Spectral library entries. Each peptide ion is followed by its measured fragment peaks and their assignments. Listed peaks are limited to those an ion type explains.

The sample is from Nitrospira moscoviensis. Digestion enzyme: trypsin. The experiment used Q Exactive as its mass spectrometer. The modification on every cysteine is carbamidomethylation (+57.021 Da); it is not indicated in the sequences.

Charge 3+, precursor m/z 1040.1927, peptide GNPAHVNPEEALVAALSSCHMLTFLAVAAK
  218.15 [52] y2
  227.10 [16] internal-PE
  237.13 [22] internal-HV
  269.13 [21] b3
  289.19 [70] y3
  306.15 [28] internal-PAH
  340.16 [17] b4
  351.17 [16] internal-HVN
  356.14 [27] internal-PEE
  388.25 [35] y4
  405.22 [20] internal-PAHV
  427.18 [27] internal-PEEA
  449.22 [41] a5
  459.29 [29] y5
  460.19 [18] b5-NH3
  477.22 [78] b5
  519.27 [22] internal-PAHVN
  523.24 [25] b10++
  540.26 [20] internal-PEEAL
  548.29 [35] a6
  558.75 [71] b11++
  572.37 [16] y6
  576.29 [100] b6
  615.30 [51] b12++
  639.33 [15] internal-PEEALV
  664.83 [29] b13++
  690.33 [71] b7
  700.35 [17] b14++
  719.45 [15] y7
  820.49 [26] y8
  933.58 [31] y9
  1064.62 [27] y10
  1116.50 [52] b11
  1191.56 [29] b23-H2O++
  1229.59 [45] b12
  1274.12 [15] b24++
  1328.66 [18] b13
  1431.70 [16] y13-NH3
  1448.73 [23] y13
  1535.76 [45] y14
  1648.86 [21] y15
  1719.90 [23] y16
  1790.91 [34] y17
Reliability: 99%

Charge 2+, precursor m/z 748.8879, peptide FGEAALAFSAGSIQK
  120.08 [100] F immonium
  147.11 [25] y1
  187.07 [23] internal-GE
  201.09 [35] internal-EA
  205.10 [58] b2
  256.16 [33] internal-AAL
  258.11 [52] internal-GEA
  275.17 [29] y2
  334.14 [40] b3
  405.18 [31] b4
  603.35 [26] y6
  837.44 [33] y8
  838.45 [34] y8 iso1
  908.47 [68] y9
Reliability: 99%